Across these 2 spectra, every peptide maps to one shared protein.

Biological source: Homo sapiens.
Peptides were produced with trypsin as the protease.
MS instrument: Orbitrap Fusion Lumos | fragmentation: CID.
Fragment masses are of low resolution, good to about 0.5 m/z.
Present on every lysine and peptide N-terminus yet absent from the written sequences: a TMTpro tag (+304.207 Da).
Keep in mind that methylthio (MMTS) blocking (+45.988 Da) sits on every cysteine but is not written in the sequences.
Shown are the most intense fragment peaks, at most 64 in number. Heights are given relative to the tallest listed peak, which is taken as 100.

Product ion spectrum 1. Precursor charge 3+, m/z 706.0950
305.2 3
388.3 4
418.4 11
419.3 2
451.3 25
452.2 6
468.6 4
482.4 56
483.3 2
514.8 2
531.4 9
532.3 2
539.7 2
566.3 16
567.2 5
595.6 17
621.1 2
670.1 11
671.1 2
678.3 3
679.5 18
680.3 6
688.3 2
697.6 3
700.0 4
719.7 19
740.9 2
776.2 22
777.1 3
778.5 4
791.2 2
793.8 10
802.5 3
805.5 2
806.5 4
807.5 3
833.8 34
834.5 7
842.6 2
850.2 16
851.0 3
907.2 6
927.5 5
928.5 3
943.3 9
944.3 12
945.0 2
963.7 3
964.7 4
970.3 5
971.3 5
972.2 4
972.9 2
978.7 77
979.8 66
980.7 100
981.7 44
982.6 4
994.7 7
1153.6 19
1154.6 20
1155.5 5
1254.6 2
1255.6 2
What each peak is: 418.4: b1, 419.3: b1 iso1, 451.3: y1, 452.2: y1 iso1, 482.4: b3(2+), 531.4: b2, 532.3: b2 iso1, 566.3: y2, 567.2: y2 iso1, 595.6: b5(2+), 670.1: b6(2+), 679.5: y3, 680.3: y3 iso1, 719.7: b7(2+), 776.2: b8(2+), 778.5: y4, 793.8: y8(2+), 833.8: b9(2+), 850.2: y9(2+), 927.5: y5, 928.5: y5 iso1, 963.7: b3, 1153.6: y7
Ranked matches:
1) LLKPECVLDK (confidence 99%)

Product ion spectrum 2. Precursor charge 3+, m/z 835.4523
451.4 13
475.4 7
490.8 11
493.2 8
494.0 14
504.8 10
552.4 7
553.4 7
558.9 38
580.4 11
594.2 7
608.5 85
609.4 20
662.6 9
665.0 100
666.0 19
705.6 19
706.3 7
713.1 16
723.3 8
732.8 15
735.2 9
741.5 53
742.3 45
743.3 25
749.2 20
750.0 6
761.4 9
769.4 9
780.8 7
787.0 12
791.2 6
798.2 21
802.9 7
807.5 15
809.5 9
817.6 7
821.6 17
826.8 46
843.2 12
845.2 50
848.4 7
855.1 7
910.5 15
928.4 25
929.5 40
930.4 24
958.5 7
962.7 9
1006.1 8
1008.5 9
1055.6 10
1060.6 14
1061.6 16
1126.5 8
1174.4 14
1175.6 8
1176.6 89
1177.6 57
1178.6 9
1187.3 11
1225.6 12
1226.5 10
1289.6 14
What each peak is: 451.4: y1, 475.4: b2, 493.2: b6(2+), 504.8: y6(2+), 558.9: b7(2+), 580.4: y2, 608.5: b8(2+), 665.0: b9(2+), 749.2: b11(2+), 848.4: b5, 855.1: b13(2+), 1008.5: y6, 1061.6: y7-18, 1176.6: y8, 1177.6: y8 iso1, 1289.6: y9
Ranked matches:
1) GLMELHMVLPAPDTDEK (confidence 99%)

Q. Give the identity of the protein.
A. Stalled ribosome sensor GCN1 (GCN1, Q92616).